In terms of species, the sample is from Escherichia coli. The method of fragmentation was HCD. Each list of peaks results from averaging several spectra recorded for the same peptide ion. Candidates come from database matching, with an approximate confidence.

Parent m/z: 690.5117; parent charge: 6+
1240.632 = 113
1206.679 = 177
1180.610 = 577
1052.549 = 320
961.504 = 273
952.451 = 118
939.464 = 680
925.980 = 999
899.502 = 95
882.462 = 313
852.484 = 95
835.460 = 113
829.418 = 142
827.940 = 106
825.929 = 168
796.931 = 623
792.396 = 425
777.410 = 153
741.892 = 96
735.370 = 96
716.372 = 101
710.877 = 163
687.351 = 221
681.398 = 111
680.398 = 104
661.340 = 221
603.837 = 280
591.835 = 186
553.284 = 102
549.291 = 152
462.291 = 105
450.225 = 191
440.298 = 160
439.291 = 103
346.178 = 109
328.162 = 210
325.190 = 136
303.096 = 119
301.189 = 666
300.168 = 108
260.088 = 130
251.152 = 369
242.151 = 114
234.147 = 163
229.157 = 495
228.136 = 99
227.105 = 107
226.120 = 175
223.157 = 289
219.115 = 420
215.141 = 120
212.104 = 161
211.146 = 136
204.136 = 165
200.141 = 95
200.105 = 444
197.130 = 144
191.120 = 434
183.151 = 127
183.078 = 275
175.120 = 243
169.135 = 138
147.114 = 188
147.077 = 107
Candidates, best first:
- IIPEDC[+57.0215]VGSYFPEFQKYALEMIKAQGAIFGWVTDSK (fairly confident, 90%)
Modifications: carbamidomethylation on C6
Calculated monoisotopic mass: 4137.0268 Da
Matched intensity: 22%
Backbone bonds with an ion: 9 of 35
Fragment matches: y(1) = 147.114, y(2) = 234.147, GAI internal = 242.151, AQGA internal = 328.162, y(4) = 450.225, y(5) = 549.291, y(6) = 735.370, y(7) = 792.396, y(8) = 939.464, y(9) = 1052.549, y(11) = 1180.610